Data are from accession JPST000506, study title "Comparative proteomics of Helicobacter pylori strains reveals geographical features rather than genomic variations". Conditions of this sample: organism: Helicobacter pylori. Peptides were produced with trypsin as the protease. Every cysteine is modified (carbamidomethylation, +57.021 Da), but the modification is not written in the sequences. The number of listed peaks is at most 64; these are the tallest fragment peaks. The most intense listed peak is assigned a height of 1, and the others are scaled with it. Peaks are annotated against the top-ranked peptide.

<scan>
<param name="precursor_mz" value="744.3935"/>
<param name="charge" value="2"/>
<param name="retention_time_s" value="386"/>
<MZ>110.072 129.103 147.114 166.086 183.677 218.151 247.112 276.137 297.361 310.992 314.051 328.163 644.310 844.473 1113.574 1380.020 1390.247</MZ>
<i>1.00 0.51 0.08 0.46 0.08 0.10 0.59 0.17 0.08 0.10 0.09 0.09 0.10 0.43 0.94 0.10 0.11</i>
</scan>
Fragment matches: 1113.57 -> y11, 247.11 -> b2, 129.10 -> y1-18, 844.47 -> y8, 276.14 -> internal M[Oxidation]K, 218.15 -> y2, 644.31 -> b6, 147.11 -> y1
Matches:
- VM[Oxidation]KPGDPVTTEVAK (prob. 90%)
Molecular formula: C64H110N16O22S | Monoisotopic mass: 1486.7701 Da | Explained intensity: 58% | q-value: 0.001 | Precursor neutral mass: 1486.772 Da